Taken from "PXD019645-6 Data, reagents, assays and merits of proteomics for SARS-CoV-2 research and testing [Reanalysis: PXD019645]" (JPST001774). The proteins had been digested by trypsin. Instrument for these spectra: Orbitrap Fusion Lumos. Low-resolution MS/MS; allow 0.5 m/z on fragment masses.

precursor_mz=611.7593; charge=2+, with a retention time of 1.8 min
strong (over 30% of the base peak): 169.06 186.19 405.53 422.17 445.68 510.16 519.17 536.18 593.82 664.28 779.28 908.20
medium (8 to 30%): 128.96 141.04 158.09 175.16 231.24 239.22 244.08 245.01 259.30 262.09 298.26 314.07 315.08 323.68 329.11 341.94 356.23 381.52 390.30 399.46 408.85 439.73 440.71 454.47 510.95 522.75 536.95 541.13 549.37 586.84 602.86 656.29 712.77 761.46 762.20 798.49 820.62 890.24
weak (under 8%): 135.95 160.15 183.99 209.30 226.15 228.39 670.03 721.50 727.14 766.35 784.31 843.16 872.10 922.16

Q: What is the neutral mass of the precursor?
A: Subtract 1.00728 from the m/z and multiply the result by 2: 1221.504 Da.

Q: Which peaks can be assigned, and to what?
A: 158.09 (a2 or y1-NH3), 169.06 (b2-NH3), 175.16 (y1), 186.19 (b2), 244.08 (y2-H2O), 262.09 (y2), 315.08 (b3), 390.30 (y6++), 422.17 (y3), 519.17 (y8++ or y4-NH3), 536.18 (y4), 541.13 (b5-H2O), 602.86 (precursor-H2O++), 664.28 (y5), 779.28 (y6), 784.31 (b7-NH3), 908.20 (y7)

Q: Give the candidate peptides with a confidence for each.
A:
1) ANEEDKNC[Carbamidomethyl]SR, 99%

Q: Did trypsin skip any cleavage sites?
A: The enzyme failed to cut after K6, giving a count of 1.

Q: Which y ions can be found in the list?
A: y1, y2, y3, y4, y5, y6 and y7.

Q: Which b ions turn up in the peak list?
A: b2 and b3.